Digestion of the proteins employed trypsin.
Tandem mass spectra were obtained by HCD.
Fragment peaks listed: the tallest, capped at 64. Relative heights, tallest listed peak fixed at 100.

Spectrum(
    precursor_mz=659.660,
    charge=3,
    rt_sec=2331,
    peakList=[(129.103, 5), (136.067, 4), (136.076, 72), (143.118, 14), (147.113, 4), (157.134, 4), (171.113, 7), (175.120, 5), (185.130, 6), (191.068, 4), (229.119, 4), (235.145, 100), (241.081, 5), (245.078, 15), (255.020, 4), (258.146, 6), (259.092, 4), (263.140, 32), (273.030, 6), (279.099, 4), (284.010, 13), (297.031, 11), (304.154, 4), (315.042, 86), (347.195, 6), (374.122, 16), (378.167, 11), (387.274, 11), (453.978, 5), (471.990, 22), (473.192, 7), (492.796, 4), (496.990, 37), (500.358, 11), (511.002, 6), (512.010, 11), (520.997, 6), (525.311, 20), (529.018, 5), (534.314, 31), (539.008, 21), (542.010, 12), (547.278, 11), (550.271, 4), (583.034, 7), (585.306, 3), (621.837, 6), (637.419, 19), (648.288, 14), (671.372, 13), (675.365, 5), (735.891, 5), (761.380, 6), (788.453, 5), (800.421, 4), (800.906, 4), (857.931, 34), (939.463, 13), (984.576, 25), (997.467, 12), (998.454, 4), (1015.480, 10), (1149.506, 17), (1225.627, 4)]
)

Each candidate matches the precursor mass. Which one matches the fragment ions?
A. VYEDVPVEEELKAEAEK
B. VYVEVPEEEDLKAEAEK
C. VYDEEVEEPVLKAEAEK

Option C.

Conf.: 0.90
Fragment ions:
mz,ion
129.10,y1-H2O
136.08,imm Y
147.11,y1
229.12,int EV
235.15,a2
241.08,int EE-H2O
245.08,int DE
258.15,y2-H2O
259.09,int EE
263.14,b2
279.10,int YD
347.20,y3
374.12,int DEE
378.17,b3
473.19,int DEEV
492.80,y9(2+)
547.28,y5
621.84,y11(2+)
671.37,y12(2+)
675.37,y6
735.89,y13(2+)
788.45,y7
800.42,y14(2+)
857.93,y15(2+)
939.46,y16(2+)
984.58,y9
1225.63,y11-NH3